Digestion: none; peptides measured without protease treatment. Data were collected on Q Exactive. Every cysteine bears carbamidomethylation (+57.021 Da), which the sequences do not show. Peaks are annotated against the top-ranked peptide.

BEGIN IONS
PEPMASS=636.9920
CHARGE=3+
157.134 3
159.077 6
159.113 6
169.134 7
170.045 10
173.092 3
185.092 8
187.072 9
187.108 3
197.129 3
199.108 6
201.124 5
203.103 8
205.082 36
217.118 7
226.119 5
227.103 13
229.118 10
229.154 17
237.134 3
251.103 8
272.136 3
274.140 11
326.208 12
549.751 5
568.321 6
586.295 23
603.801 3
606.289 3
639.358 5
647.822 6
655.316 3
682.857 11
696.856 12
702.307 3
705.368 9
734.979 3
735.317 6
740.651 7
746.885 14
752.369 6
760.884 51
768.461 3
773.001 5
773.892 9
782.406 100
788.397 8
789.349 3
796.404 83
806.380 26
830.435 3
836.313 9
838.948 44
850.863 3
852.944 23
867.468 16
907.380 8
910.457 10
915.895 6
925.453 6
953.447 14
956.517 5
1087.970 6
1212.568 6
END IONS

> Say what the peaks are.
mz,ion
205.08,y2
956.52,y9
272.14,b2
586.30,b5
806.38,b7
953.45,b8
603.80,b10^2+
696.86,b12^2+
760.88,b13^2+
796.40,b14^2+
852.94,b15^2+
910.46,b16^2+
187.07,y2-18
789.35,b7-17
752.37,b13-17^2+
925.45,a8
568.32,PRSVQ internal
639.36,PRSVQA internal

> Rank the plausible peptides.
1. RDISNYGFPRSVQAIDA - 0.99

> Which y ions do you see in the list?
y2 and y9.